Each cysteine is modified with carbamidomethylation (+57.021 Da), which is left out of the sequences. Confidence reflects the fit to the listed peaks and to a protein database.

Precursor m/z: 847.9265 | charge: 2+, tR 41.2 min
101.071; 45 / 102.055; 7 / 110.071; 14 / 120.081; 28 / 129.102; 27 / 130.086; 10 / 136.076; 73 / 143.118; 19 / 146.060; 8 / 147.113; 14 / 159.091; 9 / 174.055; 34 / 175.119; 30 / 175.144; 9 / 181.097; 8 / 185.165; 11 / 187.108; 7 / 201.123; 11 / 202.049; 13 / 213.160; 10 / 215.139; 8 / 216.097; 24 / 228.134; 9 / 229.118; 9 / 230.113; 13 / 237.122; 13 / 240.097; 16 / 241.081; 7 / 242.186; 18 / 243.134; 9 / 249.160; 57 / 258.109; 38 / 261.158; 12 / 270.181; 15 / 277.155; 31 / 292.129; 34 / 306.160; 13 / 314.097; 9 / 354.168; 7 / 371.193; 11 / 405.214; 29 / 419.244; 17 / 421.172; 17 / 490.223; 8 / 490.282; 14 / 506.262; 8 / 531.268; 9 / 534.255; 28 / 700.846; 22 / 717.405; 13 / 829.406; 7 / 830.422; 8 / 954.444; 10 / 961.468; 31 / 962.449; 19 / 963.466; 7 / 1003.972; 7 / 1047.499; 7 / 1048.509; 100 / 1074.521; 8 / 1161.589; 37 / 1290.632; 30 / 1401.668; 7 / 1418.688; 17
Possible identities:
* IYQEISDENLALMR [very high]
PTMs: none; Chemical formula: C73H119N19O25S; Theoretical neutral mass: 1693.8345 Da; Mass error: +2.3 ppm; Explained intensity: 64%; Observed mass: 1693.838 Da
Matched peaks:
101.071; 45 Imm-Q / 102.055; 7 Imm-E / 110.071; 14 ? / 120.081; 28 ? / 129.102; 27 ? / 130.086; 10 ? / 136.076; 73 Imm-Y / 143.118; 19 ? / 146.060; 8 ? / 147.113; 14 ? / 159.091; 9 ? / 174.055; 34 ? / 175.119; 30 y1 / 175.144; 9 ? / 181.097; 8 ? / 185.165; 11 ? / 187.108; 7 ? / 201.123; 11 int(IS) / 202.049; 13 ? / 213.160; 10 ? / 215.139; 8 int(EI-CO) / 216.097; 24 ? / 228.134; 9 int(NL) / 229.118; 9 ? / 230.113; 13 int(QE-CO) / 237.122; 13 ? / 240.097; 16 int(QE-H2O) / 241.081; 7 ? / 242.186; 18 ? / 243.134; 9 int(EI) / 249.160; 57 a2 / 258.109; 38 int(QE) / 261.158; 12 ? / 270.181; 15 ? / 277.155; 31 b2 / 292.129; 34 int(YQ) / 306.160; 13 y2 / 314.097; 9 ? / 354.168; 7 ? / 371.193; 11 int(QEI) / 405.214; 29 b3 / 419.244; 17 y3 / 421.172; 17 int(YQE) / 490.223; 8 ? / 490.282; 14 y4 / 506.262; 8 a4 / 531.268; 9 ? / 534.255; 28 b4 / 700.846; 22 y12-H2O^2 / 717.405; 13 y6 / 829.406; 7 ? / 830.422; 8 ? / 954.444; 10 ? / 961.468; 31 y8 / 962.449; 19 ? / 963.466; 7 ? / 1003.972; 7 ? / 1047.499; 7 ? / 1048.509; 100 y9 / 1074.521; 8 ? / 1161.589; 37 y10 / 1290.632; 30 y11 / 1401.668; 7 y12-NH3 / 1418.688; 17 y12

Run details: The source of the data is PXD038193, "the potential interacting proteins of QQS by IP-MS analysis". Species: Arabidopsis thaliana. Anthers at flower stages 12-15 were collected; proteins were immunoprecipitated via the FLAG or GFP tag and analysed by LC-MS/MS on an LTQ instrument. Sample conditions: material: anthers; time: flower stage 12-15; genotype: wild type; extract: anti-FLAG immunoprecipitation. Cleavage enzyme: trypsin. Measured on LTQ (HCD).